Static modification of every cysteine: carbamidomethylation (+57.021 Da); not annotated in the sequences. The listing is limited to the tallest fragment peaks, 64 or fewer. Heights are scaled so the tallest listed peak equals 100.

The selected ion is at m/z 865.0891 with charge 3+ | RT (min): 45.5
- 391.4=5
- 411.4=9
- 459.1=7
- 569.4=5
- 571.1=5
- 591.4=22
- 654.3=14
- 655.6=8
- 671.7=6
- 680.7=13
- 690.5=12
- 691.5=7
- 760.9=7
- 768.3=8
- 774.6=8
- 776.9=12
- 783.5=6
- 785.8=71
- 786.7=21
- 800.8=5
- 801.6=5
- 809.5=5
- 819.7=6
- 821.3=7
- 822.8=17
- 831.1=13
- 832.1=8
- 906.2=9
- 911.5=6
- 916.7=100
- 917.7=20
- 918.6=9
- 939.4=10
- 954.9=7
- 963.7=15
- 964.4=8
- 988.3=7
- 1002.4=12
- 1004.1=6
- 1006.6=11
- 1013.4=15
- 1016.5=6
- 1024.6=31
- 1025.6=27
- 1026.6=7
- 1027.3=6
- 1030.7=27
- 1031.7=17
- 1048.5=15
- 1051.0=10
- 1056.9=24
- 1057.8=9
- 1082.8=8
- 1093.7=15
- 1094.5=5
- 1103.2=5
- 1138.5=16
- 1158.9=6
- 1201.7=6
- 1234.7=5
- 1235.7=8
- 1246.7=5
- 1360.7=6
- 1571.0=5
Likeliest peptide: ASCYSVDKLPLNSQNPEVTVTDR (very high, 99%)
Precursor error: -1.4 ppm; Measured neutral mass: 2592.245 Da; Residues whose order the peaks leave open: A1-C3, P10-L11, N12-Q14, T19-V20, T21-R23
Annotated peaks:
391.4	y3+
459.1	y8++
569.4	b5+
591.4	y5+
680.7	y12++
690.5	y6+
691.5	y6+ iso1
783.5	b7+
785.8	y14++
819.7	y7+
906.2	y16++
911.5	b8+
916.7	y8+
917.7	y8+ iso1
963.7	y17++
1002.4	b18++
1004.1	y18-H2O++
1006.6	b9-H2O+
1013.4	y18++
1024.6	b9+
1030.7	y9+
1031.7	y9+ iso1
1056.9	y19++
1138.5	y20++
1234.7	b11+

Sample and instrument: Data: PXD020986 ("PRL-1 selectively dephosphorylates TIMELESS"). The sample was sourced from Drosophila melanogaster. Peptides were generated by digestion with trypsin. The peptide ions were fragmented by CID; the mass spectrometer was LTQ Orbitrap Elite. Low-resolution MS/MS; allow 0.5 m/z on fragment masses.